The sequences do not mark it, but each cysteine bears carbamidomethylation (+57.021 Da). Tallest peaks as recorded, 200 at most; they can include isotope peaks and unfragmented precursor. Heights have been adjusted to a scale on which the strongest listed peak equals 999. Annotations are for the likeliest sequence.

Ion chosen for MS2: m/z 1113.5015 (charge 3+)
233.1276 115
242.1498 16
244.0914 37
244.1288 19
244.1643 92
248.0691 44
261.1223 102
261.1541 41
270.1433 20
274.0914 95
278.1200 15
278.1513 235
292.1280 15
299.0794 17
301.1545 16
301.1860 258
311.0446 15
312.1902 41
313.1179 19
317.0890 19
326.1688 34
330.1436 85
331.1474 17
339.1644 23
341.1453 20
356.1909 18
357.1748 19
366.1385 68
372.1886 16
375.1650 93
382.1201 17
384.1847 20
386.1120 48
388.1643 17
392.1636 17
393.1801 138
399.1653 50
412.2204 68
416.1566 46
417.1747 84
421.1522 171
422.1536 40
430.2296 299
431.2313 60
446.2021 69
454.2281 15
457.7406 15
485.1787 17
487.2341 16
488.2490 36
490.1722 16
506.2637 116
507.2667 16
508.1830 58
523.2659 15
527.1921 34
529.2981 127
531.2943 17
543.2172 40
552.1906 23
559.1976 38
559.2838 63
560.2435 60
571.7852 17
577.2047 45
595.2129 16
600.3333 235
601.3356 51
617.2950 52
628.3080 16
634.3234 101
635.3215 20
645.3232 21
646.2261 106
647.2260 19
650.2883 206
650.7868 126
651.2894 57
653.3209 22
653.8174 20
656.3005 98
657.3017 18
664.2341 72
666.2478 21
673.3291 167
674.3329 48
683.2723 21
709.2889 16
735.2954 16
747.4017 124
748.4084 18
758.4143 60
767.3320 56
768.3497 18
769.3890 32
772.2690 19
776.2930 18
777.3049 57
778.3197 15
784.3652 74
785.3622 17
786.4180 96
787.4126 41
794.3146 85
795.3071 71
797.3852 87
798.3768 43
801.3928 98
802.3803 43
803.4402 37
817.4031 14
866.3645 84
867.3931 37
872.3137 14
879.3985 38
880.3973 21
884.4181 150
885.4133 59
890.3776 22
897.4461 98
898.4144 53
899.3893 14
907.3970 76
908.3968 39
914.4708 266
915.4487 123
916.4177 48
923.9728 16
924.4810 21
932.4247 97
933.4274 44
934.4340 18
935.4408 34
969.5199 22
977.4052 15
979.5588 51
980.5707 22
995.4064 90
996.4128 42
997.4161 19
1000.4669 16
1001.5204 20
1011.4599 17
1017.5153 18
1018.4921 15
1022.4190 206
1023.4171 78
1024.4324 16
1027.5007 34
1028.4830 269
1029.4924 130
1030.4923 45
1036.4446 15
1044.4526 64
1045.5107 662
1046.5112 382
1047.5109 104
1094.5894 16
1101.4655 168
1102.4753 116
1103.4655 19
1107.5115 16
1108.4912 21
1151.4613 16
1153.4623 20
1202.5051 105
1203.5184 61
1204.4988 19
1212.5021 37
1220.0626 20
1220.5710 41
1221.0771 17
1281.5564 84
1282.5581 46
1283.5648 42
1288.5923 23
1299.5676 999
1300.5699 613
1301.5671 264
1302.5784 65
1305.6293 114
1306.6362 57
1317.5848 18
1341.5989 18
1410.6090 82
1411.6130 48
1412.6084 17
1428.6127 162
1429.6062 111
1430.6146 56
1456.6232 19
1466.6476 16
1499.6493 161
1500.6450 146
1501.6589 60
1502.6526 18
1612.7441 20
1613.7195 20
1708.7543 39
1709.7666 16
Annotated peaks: y11 1299.5676 | b9 1045.5107 | y11 13C 1300.5699 | b9 13C 1046.5112 | b9-NH3 1028.4830 | b8 914.4708 | y11 13C2 1301.5671 | y2 278.1513 | y11^2+ 650.2883 | y9 1101.4655 | b6 673.3291 | y12 1428.6127 | y13 1499.6493 | y7 884.4181 | y13 13C 1500.6450 | y3 393.1801 | b9-NH3 13C 1029.4924 | y11^2+ 13C 650.7868 | y9 13C 1102.4753 | y4 506.2637 | y12 13C 1429.6062 | b9 13C2 1047.5109 | y5 634.3234 | b6-NH3 656.3005 | b8-NH3 897.4461 | b7 786.4180 | y3-H2O 375.1650 | y6 797.3852 | y11-H2O 1281.5564 | y12-H2O 1410.6090 | internal PNYA 446.2021 | y11 13C3 1302.5784 | y8 1044.4526 | b5 559.2838 | y13 13C2 1501.6589 | internal PNYAN 560.2435 | a7 758.4143 | internal P[Oxidation]YCA 508.1830 | y11^2+ 13C2 651.2894 | y12 13C2 1430.6146 | y5-NH3 617.2950 | b6 13C 674.3329 | y12-H2O 13C 1411.6130 | internal PTGC 416.1566 | y11-H2O 13C 1282.5581 | b9-NH3 13C2 1030.4923 | internal CS 248.0691 | y11-H2O 13C2 1283.5648 | b15-H2O 1708.7543 | y7-NH3 867.3931 | b4 488.2490 | b9-H2O 1027.5007 | b7-NH3 769.3890 | y5 13C 635.3215 | y14 1612.7441 | internal QLD 357.1748 | y21-NH3^2+ 1204.4988 | a9 1017.5153 | b6-NH3 13C 657.3017 | internal NLQ 356.1909 | y13 13C3 1502.6526 | y12-H2O 13C2 1412.6084 | a5 531.2943 | b15-H2O 13C 1709.7666 | internal NLQM 487.2341 | y4 13C 507.2667 | internal P[Oxidation]YCAS 595.2129 | internal LQ 242.1498 | internal YQ 292.1280
Peptide call: IPNYANLQMP[Oxidation]YCASSIAEPTGCSYQLDMK (likely, 70%); IPNYANLQM[Oxidation]PYCASSIAEPTGCSYQLDMK (unlikely, 25%)
Localization is not certain.
Protein's organism: Aedes aegypti | Measured neutral mass: 3337.483 Da

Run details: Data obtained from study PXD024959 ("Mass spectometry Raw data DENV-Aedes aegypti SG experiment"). The study's record names Aedes aegypti and Dengue virus. The protease used was trypsin.